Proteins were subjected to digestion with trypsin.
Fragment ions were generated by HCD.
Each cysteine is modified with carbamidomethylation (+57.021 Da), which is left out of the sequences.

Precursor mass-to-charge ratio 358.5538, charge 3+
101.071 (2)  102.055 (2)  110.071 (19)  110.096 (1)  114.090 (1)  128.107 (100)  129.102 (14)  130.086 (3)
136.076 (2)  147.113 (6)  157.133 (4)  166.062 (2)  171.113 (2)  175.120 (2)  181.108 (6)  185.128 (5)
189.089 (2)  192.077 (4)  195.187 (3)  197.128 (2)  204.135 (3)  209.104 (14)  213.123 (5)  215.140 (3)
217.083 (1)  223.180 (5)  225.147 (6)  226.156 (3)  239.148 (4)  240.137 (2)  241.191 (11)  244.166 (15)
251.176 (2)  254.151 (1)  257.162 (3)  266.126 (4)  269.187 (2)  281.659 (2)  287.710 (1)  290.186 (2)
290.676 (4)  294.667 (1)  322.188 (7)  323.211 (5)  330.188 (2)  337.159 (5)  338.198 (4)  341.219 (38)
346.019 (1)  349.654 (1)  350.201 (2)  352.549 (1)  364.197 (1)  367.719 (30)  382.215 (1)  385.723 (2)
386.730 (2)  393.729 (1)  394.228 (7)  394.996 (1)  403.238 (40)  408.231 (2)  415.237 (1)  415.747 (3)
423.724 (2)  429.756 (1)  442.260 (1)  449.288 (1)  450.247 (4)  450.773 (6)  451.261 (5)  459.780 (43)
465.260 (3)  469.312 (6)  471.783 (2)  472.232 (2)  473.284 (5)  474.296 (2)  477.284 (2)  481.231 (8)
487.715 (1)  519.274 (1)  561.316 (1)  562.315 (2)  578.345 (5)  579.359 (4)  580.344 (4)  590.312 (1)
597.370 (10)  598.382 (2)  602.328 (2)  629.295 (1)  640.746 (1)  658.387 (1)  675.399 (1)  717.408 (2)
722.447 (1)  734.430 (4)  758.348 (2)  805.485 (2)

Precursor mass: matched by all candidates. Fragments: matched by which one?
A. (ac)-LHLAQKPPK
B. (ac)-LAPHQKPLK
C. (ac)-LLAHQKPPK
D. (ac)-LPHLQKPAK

Which one? C, (ac)-LLAHQKPPK.

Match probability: 99%
Annotation:
ion	m/z
Q immonium	101.071
H immonium	110.071
a1	128.107
y1-H2O	129.102
y1-NH3	130.086
y1	147.113
internal LA-CO	157.133
y3 2+	171.113
internal AH-CO	181.108
internal LA	185.128
internal AH	209.104
y2-H2O	226.156
b4 2+	239.148
a2	241.191
y2	244.166
b2-H2O	251.176
internal QK	257.162
internal HQ	266.126
b2	269.187
y5-NH3 2+	290.676
internal LAH	322.188
y3	341.219
precursor-H2O 3+	352.549
y6 2+	367.719
y7 2+	403.238
b7 2+	415.747
a4	449.288
internal LAHQ	450.247
y8-NH3 2+	451.261
y8 2+	459.780
internal AHQK	465.260
y4	469.312
b4	477.284
y5-NH3	580.344
y5	597.370
y6-NH3	717.408
y6	734.430